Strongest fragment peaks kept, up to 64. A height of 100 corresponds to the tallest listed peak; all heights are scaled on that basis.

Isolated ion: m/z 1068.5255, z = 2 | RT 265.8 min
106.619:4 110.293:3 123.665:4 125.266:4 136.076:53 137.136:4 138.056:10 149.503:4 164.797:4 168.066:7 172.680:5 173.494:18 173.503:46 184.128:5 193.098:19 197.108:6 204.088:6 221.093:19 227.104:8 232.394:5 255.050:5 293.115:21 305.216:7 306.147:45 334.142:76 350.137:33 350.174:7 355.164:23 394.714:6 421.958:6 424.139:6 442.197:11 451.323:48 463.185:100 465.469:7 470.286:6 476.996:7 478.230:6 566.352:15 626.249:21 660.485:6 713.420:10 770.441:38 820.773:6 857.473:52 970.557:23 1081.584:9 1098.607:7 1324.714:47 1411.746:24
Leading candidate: (ac)-AGYEYVSPEQLSGFDK(tmtpro)
How sure: almost certain, 99%
Theoretical neutral mass: 2135.0384 Da | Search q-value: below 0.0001 | Source protein: Ethanolaminephosphotransferase 1 (Selenoi, Q80TA1) | Organism: Mus musculus | Measured neutral mass: 2135.036 Da | Order not fixed by the main ion series: A1-Y3, P8-E9
Fragment matches: Y immonium (136.076), int GY-CO (193.098), int GY (221.093), int PE (227.104), int YE (293.115), cleaved tag (305.216), a3 (306.147), b3 (334.142), int GYE (350.137), int YVS (350.174), int PEQ (355.164), int SPEQ (442.197), y1 (451.323), b4 (463.185), y2 (566.352), b5 (626.249), y3 (713.420), y4 (770.441), y5 (857.473), y6 (970.557), y7-NH3 (1081.584), y7 (1098.607), y9 (1324.714), y10 (1411.746)

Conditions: Material from Mus musculus was analysed. Proteolytic enzyme: trypsin. Mass spectrometer: Orbitrap Fusion. Fragmentation method: HCD.